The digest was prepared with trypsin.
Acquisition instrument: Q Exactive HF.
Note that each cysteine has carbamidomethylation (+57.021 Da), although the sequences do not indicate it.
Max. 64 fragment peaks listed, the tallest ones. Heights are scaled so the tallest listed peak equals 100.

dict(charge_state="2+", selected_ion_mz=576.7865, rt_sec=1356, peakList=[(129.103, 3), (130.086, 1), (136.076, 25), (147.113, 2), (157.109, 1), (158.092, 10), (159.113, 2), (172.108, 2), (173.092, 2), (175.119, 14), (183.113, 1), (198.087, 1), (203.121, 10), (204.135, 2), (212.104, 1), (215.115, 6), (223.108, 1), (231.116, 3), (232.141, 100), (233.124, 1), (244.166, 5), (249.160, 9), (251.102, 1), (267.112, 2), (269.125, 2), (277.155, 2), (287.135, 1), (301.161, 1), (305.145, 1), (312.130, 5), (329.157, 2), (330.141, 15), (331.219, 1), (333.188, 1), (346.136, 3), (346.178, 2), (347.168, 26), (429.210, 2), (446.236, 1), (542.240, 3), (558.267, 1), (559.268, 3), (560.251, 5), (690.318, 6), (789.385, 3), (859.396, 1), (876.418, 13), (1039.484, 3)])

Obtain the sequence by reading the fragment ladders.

At charge 2+, a precursor m/z of 576.7865 gives a neutral mass of 1151.558 Da.

The y series goes from the C-terminus, and its starting value is water plus a proton (19.018):
y1 175.119: +156.101 = R
y2 232.141: +57.022 = G
y3 333.188: +101.047 = T
y(n) 690.318: +357.130 = unidentified residues
y(n) 789.385: +99.067 = V
y(n) 876.418: +87.033 = S
y(n) 1039.484: +163.066 = Y
Subtract the last y ion from the whole peptide (MH+): 113.08 = L/I

Sequence with mass gaps: LYSV[357.130 Da]TGR. I and L are not distinguished.

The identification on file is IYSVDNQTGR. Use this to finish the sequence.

357.130: DNQ, 357.128 by calculation
Calculated mass 1151.557 Da; observed 1151.558 Da.

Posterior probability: 99%
Matched peaks: y2 (232.141); imm. Y (136.076); y1 (175.119); y8 (876.418); y1-NH3 (158.092); a2 (249.160); y2-NH3 (215.115); y6 (690.318); y9 (1039.484); y7 (789.385); b2 (277.155); b3-H2O (346.178); int QTG-H2O (269.125); int QTG (287.135); y1-H2O (157.109); y3 (333.188); y5-NH3 (558.267); int YS (251.102); int YS-CO (223.108); y8-NH3 (859.396)